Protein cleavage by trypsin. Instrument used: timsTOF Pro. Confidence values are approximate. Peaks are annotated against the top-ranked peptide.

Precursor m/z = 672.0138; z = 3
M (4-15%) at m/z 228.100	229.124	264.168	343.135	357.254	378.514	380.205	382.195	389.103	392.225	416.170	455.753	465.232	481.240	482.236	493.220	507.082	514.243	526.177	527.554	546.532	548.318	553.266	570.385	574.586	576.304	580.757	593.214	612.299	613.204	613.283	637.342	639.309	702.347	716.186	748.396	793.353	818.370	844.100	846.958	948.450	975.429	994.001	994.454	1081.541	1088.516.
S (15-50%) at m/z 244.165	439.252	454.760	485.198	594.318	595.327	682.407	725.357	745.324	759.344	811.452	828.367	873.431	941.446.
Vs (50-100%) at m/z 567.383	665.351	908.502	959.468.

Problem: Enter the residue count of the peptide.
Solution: Residue count: 17.

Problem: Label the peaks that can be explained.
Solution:
244.165,y2
357.254,y3
567.383,y5
682.407,y6
811.452,y7
908.502,y8
454.760,y8^2
594.318,b5
725.357,b6
959.468,b8
702.347,y12-NH3^2
439.252,b4-H2O
576.304,b5-H2O
941.446,b8-H2O
1088.516,b9-H2O
416.170,internal HMF
481.240,internal TEIH
665.351,internal PEDPIL

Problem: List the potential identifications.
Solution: ITEIHMFSFPEDPILPK
P(correct): 98%

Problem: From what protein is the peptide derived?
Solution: Vascular cell adhesion molecule 1a (A0A8C1TTI2, Cyprinus carpio), residues 107 to 123.